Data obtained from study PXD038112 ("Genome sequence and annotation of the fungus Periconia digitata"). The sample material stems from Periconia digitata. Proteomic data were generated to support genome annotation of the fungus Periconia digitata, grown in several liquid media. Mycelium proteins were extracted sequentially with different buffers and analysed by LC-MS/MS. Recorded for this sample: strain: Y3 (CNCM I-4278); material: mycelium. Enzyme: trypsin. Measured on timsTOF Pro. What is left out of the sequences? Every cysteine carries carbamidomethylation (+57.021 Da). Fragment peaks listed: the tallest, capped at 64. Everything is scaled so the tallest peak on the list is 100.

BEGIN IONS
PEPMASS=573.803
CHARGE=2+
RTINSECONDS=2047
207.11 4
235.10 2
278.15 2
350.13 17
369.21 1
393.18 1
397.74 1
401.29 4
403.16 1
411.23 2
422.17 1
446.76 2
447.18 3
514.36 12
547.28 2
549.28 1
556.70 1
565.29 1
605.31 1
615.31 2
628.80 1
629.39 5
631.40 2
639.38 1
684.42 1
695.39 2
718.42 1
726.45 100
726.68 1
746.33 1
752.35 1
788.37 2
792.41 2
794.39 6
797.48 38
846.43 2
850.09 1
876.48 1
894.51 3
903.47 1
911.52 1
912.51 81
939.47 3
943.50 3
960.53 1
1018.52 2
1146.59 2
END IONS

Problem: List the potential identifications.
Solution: SFDAPDILLR
Match probability: 99%

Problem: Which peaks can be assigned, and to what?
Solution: 401.29 (y3); 514.36 (y4); 629.39 (y5); 726.45 (y6); 797.48 (y7); 912.51 (y8); 350.13 (b3); 746.33 (b7); 894.51 (y8-H2O); 403.16 (b4-H2O); 207.11 (a2); 565.29 (precursor-NH3++)

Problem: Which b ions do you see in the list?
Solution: b3 and b7.

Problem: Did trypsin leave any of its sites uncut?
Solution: The peptide contains none.

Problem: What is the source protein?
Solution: Response regulatory domain-containing protein (PDIGIT_LOCUS14345, A0A9W4XZ28), residues 292 to 301.

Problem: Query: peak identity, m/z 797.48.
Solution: m/z 797.48 is labelled y7, which refers to the last 7 residues (APDILLR), charge 1+.